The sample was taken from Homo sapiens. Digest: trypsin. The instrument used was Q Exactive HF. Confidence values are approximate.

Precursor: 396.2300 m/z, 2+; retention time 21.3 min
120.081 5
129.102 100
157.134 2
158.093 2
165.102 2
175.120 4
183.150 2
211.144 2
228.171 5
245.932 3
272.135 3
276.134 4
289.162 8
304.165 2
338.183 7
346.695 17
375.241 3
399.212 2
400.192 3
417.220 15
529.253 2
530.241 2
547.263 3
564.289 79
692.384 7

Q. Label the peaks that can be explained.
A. 120.081 -> immonium F; 158.093 -> y(1)-NH3; 175.120 -> y(1); 211.144 -> b(2)-NH3; 228.171 -> b(2); 272.135 -> y(3)-NH3; 276.134 -> int. FQ; 289.162 -> y(3); 338.183 -> y(6)-NH3^2+; 346.695 -> y(6)^2+; 375.241 -> b(3); 399.212 -> y(4)-H2O; 400.192 -> y(4)-NH3; 417.220 -> y(4); 547.263 -> y(5)-NH3; 564.289 -> y(5); 692.384 -> y(6)

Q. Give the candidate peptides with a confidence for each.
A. VKFQGGR
Chance of being right: 99%

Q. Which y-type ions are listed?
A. y1, y3, y4, y5 and y6.

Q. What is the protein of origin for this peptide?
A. U6 snRNA-associated Sm-like protein LSm7 (LSM7, Q9UK45), residues 25 to 31.